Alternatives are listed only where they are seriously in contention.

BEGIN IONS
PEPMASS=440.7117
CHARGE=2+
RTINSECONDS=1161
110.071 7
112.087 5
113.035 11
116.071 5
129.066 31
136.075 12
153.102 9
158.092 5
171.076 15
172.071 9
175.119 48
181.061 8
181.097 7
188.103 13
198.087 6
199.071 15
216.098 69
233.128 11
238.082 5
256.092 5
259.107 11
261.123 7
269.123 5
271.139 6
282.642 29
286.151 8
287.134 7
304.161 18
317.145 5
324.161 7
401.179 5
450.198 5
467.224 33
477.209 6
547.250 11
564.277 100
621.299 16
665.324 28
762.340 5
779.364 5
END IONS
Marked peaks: {"175.119": "y1 +R", "304.161": "y2 +E", "467.224": "y3 +Y", "564.277": "y4 +P", "282.642": "y4^2", "665.324": "y5 +T", "779.364": "y6 +N", "216.098": "b2 +TN", "317.145": "b3 +T", "158.092": "y1-17", "286.151": "y2-18", "287.134": "y2-17", "450.198": "y3-17", "547.250": "y4-17", "324.161": "y5-18^2", "762.340": "y6-17", "198.087": "b2-18", "199.071": "b2-17", "188.103": "a2", "233.128": "internal-PY-28", "261.123": "internal-PY", "112.087": "immonium R-17", "136.075": "immonium Y"}
Candidate: TNTPYER
P(correct): 99%
Modifications: none | Elemental formula: C37H57N11O14 | Intensity explained: 74% | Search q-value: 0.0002 | Neutral mass: 879.409 Da | Residues whose order the peaks leave open: none

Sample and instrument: Origin (species): Synechococcus elongatus PCC 7942 = FACHB-805. Sample conditions: strain: PCC 7942; material: isolated thylakoid membranes; genotype: wild type; medium: BG11; treatment: growth light (40 µmol photons m-2 s-1); time: 14 days. The digest was prepared with trypsin. Acquired on Q Exactive.